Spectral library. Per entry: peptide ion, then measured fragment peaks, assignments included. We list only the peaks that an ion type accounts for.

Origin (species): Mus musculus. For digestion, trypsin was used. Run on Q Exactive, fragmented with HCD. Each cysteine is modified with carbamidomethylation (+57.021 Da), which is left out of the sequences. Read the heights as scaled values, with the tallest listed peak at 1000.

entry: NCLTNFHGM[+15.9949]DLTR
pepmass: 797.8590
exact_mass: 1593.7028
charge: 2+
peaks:
mz:175.119 h:426 ion:y1
mz:215.138 h:49 ion:internal LT
mz:216.097 h:84 ion:internal TN
mz:247.086 h:251 ion:a2
mz:258.054 h:86 ion:b2-NH3
mz:275.080 h:1000 ion:b2
mz:276.167 h:98 ion:y2
mz:388.166 h:436 ion:b3
mz:389.250 h:451 ion:y3
mz:471.199 h:90 ion:b4-H2O
mz:504.281 h:55 ion:y4
mz:644.338 h:637 ion:y6-CH4SO
mz:708.333 h:223 ion:y6
mz:781.396 h:532 ion:y7-CH4SO
mz:845.394 h:240 ion:y7
mz:928.462 h:280 ion:y8-CH4SO
mz:992.465 h:66 ion:y8
mz:1143.555 h:480 ion:y10-CH4SO
mz:1256.647 h:194 ion:y11-CH4SO
//
Confidence: secure, 99%